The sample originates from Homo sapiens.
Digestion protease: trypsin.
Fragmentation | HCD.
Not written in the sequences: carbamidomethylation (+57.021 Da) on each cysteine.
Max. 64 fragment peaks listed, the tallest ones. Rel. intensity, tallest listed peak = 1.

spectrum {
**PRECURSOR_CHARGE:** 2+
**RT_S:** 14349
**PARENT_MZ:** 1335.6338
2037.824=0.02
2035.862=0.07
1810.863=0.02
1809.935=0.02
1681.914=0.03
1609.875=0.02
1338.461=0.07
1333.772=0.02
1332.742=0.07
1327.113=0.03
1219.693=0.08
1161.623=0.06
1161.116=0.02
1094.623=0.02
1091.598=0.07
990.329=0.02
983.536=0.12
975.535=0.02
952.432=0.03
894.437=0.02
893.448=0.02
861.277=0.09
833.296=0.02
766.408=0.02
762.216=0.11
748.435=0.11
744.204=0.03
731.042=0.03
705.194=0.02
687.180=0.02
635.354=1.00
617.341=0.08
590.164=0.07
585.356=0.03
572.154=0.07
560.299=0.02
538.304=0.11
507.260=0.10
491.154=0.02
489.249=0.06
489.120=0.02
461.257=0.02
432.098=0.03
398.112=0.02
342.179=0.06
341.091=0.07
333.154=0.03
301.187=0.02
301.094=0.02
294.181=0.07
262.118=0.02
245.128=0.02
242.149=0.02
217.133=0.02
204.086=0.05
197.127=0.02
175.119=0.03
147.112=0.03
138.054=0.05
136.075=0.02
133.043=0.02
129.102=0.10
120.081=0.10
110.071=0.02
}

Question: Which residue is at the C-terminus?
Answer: K, that is, lysine.

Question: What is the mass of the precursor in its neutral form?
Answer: 2669.253 Da = 2 × (m/z − 1.00728).

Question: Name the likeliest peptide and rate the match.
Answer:
1) (pyro)-QCCGTDGVEANYIKTEILPPFFK (near certain)

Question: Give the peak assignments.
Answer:
y1: 147.112
y2: 294.181
y4: 538.304
y5: 635.354
y6: 748.435
y9: 1091.598
y10: 1219.693
y13: 1609.875
y17^2: 983.536
b3: 432.098
b4: 489.120
b5: 590.164
b6: 705.194
b7: 762.216
b8: 861.277
b9: 990.329
b12: 1338.461
y1-18: 129.102
b5-18: 572.154
b6-18: 687.180
b7-18: 744.204
precursor-17^2: 1327.113
internal PF-28: 217.133
internal PF: 245.128
internal PPF: 342.179
internal PPFF: 489.249
Imm-F: 120.081
Imm-C(cam): 133.043
Imm-Y: 136.075

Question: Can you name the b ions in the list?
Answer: b3, b4, b5, b6, b7, b8, b9 and b12.

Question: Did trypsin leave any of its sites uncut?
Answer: Cleavage was missed after K14, for a total of 1.

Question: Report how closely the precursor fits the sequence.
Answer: m/z (calc) = 1335.6326; error = +0.9 ppm.